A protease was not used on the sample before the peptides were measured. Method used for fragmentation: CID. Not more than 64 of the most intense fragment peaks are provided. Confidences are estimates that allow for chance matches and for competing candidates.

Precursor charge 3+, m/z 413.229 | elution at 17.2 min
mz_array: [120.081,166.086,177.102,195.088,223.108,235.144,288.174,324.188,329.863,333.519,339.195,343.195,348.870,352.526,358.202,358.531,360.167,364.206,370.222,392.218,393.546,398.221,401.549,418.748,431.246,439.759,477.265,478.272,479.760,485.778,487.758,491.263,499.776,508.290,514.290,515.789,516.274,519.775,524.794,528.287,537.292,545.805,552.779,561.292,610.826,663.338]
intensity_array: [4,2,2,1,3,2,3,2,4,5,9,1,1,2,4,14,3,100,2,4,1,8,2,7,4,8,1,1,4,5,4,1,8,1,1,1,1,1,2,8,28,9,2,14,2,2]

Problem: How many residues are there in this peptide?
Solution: Length: 9 residues.

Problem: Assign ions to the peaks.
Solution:
120.08 → imm. F
166.09 → y1
223.11 → y2
235.14 → a2
288.17 → b4 2+
360.17 → y3
431.25 → b6-NH3 2+
439.76 → b6 2+
479.76 → y7-NH3 2+
499.78 → b7-NH3 2+
508.29 → b7 2+
516.27 → y4
528.29 → b8-NH3 2+
561.29 → y8-NH3 2+
663.34 → y5

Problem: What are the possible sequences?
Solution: {"VYRRFRHGF": "99%"}